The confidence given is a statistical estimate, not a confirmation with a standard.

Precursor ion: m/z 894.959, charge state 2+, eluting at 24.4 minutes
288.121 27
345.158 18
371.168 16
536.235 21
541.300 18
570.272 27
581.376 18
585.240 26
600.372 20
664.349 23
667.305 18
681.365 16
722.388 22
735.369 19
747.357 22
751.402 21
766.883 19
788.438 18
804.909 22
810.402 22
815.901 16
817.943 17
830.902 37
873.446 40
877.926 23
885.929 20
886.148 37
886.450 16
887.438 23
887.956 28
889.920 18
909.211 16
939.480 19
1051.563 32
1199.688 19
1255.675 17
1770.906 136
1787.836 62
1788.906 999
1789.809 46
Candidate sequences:
#1 EGTFTTTIKEKDYQK - 90%
Modifications: none; Formula: C79H125N19O28; Calculated monoisotopic mass: 1787.8941 Da; Matched intensity: 57%; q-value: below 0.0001
Explained peaks:
mz,ion
681.365,y5
810.402,y6
1051.563,y8
751.402,y12++
288.121,b3
536.235,b5
886.450,prec-NH3++
1788.906,prec

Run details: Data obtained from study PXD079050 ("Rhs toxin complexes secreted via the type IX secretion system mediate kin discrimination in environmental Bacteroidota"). Source species: Chryseobacterium nematophagum. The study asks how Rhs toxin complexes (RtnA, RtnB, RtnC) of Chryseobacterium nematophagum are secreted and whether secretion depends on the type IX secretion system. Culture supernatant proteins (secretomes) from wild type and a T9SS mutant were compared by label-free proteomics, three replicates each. Recorded for this sample: material: culture supernatant (secreted proteins); time: overnight culture; extract: TCA precipitation. Cleaved with trypsin. Tandem mass spectra were obtained on timsTOF HT.